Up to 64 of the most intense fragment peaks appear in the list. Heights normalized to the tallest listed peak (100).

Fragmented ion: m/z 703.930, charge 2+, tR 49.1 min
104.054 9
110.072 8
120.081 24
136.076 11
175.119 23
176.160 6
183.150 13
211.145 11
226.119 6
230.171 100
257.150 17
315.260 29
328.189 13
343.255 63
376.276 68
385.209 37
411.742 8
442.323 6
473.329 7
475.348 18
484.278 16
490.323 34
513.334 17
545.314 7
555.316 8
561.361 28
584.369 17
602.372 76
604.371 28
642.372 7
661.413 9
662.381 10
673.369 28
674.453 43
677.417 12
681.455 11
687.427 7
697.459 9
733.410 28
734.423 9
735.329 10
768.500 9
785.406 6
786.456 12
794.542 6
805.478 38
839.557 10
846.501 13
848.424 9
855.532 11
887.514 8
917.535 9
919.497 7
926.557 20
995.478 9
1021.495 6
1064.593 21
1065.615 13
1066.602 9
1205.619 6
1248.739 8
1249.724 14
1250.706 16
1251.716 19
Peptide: (tmt)-IFALMPEK(tmt)
P(correct): 0.99
Elemental formula: C61[13C]8H113N11[15N]2O15S; Bonds covered: 6 of 7; Observed mass: 1405.845 Da
Annotated peaks:
104.054 9 M immonium
110.072 8 none
120.081 24 F immonium
136.076 11 none
175.119 23 none
176.160 6 none
183.150 13 none
211.145 11 none
226.119 6 none
230.171 100 whole tag
257.150 17 none
315.260 29 a(1)
328.189 13 none
343.255 63 b(1)
376.276 68 y(1)
385.209 37 none
411.742 8 none
442.323 6 none
473.329 7 none
475.348 18 none
484.278 16 none
490.323 34 b(2)
513.334 17 none
545.314 7 none
555.316 8 none
561.361 28 b(3)
584.369 17 none
602.372 76 y(3)
604.371 28 none
642.372 7 none
661.413 9 none
662.381 10 none
673.369 28 none
674.453 43 none
677.417 12 none
681.455 11 none
687.427 7 none
697.459 9 none
733.410 28 y(4)
734.423 9 none
735.329 10 none
768.500 9 none
785.406 6 none
786.456 12 none
794.542 6 none
805.478 38 b(5)
839.557 10 none
846.501 13 y(5)
848.424 9 none
855.532 11 none
887.514 8 none
917.535 9 y(6)
919.497 7 none
926.557 20 none
995.478 9 none
1021.495 6 none
1064.593 21 y(7)
1065.615 13 none
1066.602 9 none
1205.619 6 none
1248.739 8 none
1249.724 14 none
1250.706 16 none
1251.716 19 none

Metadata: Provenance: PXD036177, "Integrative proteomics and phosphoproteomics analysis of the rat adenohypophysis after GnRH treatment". Source species: Rattus norvegicus. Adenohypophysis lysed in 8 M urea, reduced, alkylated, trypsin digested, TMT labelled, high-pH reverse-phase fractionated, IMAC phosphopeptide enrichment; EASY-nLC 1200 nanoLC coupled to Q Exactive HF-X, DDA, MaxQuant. Proteolysis was carried out with trypsin. Acquired with HCD fragmentation.